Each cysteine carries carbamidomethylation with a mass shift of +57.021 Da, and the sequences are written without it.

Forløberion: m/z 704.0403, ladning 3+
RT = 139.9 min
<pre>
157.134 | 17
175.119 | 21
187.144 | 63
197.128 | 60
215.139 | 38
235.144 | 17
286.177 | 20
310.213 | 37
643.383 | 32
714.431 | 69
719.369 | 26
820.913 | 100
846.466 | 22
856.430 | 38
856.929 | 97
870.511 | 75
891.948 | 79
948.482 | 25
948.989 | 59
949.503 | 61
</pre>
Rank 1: LTLAAGFPFANDGVAALQGVR, carrying a sodium ion in place of a proton (+21.982 Da) at an undetermined site
Estimated confidence: weak, 40%
Could also be: something unlisted [weak, 60%]
Observed mass: 2109.099 Da
Fragment annotation: 175.119 (y1), 643.383 (y6), 714.431 (y7), 870.511 (y9), 820.913 (y16 2+), 856.430 (y17 2+), 891.948 (y18 2+), 948.482 (y19 2+), 215.139 (b2), 197.128 (b2-H2O), 310.213 (b3-H2O), 187.144 (a2), 286.177 (int. TLA)

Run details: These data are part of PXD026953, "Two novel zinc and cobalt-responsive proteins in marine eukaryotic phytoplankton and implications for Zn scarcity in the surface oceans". Experimental condition: organism: Thalassiosira pseudonana; strain: CCMP1335; material: whole cells; treatment: cobalt added (no zinc); time: log phase; medium: EDTA-buffered trace metal seawater medium. Digestion: trypsin. Acquired on Q Exactive.